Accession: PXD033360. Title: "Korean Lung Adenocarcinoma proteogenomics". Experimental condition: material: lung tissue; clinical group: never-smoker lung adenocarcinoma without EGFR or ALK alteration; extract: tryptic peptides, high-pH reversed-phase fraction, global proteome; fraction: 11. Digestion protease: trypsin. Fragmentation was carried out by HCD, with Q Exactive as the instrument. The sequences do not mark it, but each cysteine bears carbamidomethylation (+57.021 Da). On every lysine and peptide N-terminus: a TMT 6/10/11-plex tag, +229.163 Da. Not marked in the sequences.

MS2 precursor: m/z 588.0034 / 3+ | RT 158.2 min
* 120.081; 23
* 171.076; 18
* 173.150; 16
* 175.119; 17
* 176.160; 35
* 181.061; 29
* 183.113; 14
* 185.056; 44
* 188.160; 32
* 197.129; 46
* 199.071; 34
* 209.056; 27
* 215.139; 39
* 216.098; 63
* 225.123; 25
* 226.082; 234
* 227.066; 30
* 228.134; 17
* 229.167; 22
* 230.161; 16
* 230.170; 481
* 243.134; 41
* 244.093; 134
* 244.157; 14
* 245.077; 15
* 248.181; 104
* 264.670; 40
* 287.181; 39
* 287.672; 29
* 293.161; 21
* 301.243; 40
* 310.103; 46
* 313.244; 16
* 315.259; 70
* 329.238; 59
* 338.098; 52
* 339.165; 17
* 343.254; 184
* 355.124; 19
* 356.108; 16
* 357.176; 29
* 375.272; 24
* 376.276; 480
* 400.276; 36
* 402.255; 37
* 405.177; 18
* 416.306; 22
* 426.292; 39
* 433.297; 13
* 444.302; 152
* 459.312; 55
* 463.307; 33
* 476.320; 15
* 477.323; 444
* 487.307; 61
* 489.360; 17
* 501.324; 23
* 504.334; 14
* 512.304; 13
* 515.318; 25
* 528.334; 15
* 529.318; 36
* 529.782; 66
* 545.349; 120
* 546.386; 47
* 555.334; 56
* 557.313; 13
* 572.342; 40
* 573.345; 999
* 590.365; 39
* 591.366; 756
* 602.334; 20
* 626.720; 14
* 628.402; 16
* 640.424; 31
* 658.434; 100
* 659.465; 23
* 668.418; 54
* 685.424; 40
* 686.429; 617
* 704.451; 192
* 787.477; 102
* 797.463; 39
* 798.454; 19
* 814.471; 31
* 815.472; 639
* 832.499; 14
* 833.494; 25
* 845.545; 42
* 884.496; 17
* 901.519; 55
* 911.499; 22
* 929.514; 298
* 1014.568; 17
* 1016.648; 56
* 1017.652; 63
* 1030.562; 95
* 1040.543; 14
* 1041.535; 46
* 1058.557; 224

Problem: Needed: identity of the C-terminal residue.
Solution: Lysine, written K.

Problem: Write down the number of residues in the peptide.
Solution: 11 residues.

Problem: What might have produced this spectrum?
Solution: LTELENELNTK (99%)

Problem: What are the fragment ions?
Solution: 215.14: int(EL-CO), 216.10: int(NT), 225.12: int(EL-H2O), 226.08: int(EN-H2O), 228.13: int(LN), 230.16: y2-H2O^2, 230.17: whole tag, 243.13: int(EL), 244.09: int(EN), 287.18: y3-H2O^2, 287.67: y3-NH3^2, 315.26: a1, 339.17: int(LEN-H2O), 343.25: b1, 357.18: int(LEN), 376.28: y1, 416.31: a2, 426.29: b2-H2O, 444.30: b2, 459.31: y2-H2O, 477.32: y2, 545.35: a3, 555.33: b3-H2O, 573.35: b3, 591.37: y3, 658.43: a4, 668.42: b4-H2O, 686.43: b4, 704.45: y4, 787.48: a5, 797.46: b5-H2O, 815.47: b5, 833.49: y5, 901.52: a6, 911.50: b6-H2O, 929.51: b6, 1030.56: a7, 1040.54: b7-H2O, 1041.54: b7-NH3, 1058.56: b7

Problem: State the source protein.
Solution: Afadin (AFDN, P55196), residues 1814 to 1824.

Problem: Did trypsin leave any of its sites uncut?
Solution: None were missed.